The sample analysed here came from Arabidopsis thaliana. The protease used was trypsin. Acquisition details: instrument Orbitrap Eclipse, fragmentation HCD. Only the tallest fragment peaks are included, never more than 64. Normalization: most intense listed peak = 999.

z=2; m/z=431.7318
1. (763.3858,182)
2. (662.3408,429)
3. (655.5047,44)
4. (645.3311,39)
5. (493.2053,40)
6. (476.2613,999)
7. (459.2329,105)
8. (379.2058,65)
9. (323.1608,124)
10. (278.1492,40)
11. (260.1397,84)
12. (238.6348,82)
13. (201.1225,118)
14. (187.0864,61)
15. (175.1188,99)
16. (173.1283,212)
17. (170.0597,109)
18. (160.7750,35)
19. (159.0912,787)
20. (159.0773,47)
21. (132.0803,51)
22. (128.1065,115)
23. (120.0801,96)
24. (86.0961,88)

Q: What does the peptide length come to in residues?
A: 7 residues in total.

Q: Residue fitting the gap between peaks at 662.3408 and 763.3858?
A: The match is threonine (T): gap 101.0450, residue mass 101.0477.

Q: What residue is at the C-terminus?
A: Arginine [R].

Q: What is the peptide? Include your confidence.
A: VTWPGFR, 99%

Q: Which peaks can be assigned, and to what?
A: 120.0801 (Imm-F), 159.0912 (Imm-W), 173.1283 (a2), 175.1188 (y1), 201.1225 (b2), 238.6348 (y4^2), 323.1608 (y5-NH3^2), 379.2058 (y3), 459.2329 (y4-NH3), 476.2613 (y4), 662.3408 (y5), 763.3858 (y6)

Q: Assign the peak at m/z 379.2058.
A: m/z 379.2058, ion y3, the last 3 residues (GFR), charge 1+.

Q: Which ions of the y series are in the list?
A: y1, y3, y4, y5 and y6.

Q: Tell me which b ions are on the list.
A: b2.

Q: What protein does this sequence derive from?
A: Probable pectinesterase/pectinesterase inhibitor 39 (PME39, O81415), residues 492 to 498 (not unique: other genes encoding it, 6).